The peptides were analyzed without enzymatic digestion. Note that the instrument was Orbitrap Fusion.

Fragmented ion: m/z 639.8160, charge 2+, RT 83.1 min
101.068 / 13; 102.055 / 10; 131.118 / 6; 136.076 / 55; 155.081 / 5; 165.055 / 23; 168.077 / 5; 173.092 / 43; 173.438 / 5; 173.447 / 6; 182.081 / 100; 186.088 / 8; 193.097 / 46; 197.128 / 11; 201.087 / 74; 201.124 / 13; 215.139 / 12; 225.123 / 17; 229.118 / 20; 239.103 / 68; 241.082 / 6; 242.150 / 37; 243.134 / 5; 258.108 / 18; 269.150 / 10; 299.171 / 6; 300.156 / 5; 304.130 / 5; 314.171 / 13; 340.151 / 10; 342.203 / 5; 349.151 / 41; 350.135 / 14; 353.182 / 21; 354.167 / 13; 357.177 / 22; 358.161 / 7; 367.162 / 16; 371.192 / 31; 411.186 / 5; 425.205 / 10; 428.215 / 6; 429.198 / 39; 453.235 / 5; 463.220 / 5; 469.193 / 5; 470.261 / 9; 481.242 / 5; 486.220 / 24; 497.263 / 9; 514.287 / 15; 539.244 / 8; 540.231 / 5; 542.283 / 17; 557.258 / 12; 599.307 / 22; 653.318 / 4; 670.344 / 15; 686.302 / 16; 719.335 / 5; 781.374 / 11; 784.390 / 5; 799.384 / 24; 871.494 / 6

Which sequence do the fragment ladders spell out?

The 2+ precursor ion, m/z 639.8160, has neutral mass 1277.617 Da.

y ladder from the C-terminus, baseline water + proton = 19.018:
y1 182.081: +163.063 = Y
y2 239.103: +57.022 = G
y3 367.162: +128.059 = Q
Difference between MH+ and the last y ion: 911.46 = a stretch that the mass alone does not identify

Take a proton (1.007) as the start and read the b series from the N-terminus:
b2 201.087: +200.080 = a gap, perhaps A + E, or C + P
b3 314.171: +113.084 = L/I
b4 429.198: +115.027 = D
b5 542.283: +113.085 = L/I
b6 670.344: +128.061 = Q
b7 799.384: +129.040 = E

Given the precursor mass, the b ion at 799.384 and the y ion at 367.162 break bonds that are 113.09 apart: L/I

These steps get as far as {200.080}LDLQELQGY, leaving the gaps open. L is written for L/I.

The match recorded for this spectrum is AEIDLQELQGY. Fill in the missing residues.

AE weighs 200.080, for the gap of 200.080.
Its calculated mass is 1277.614 Da, and the precursor gives 1277.617.

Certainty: high
Marked peaks:
102.055	immonium E
136.076	immonium Y
173.092	a2
182.081	y1
186.088	int(QG)
201.087	b2
201.124	int(ID-CO)
215.139	int(EI-CO)
225.123	int(EI-H2O)
229.118	int(ID)
239.103	y2
242.150	int(LQ)
243.134	int(EI)
258.108	int(QE)
299.171	int(LQG)
314.171	b3
340.151	int(EID-H2O)
342.203	int(IDL)
349.151	y3-H2O
350.135	y3-NH3
353.182	int(LQE-H2O)
357.177	int(DLQ)
358.161	int(EID)
367.162	y3
371.192	int(LQE)
411.186	b4-H2O
428.215	int(ELQG)
429.198	b4
463.220	y4-NH3
470.261	int(IDLQ)
486.220	int(DLQE)
514.287	a5
542.283	b5
653.318	b6-NH3
670.344	b6
719.335	y6-H2O
781.374	b7-H2O
799.384	b7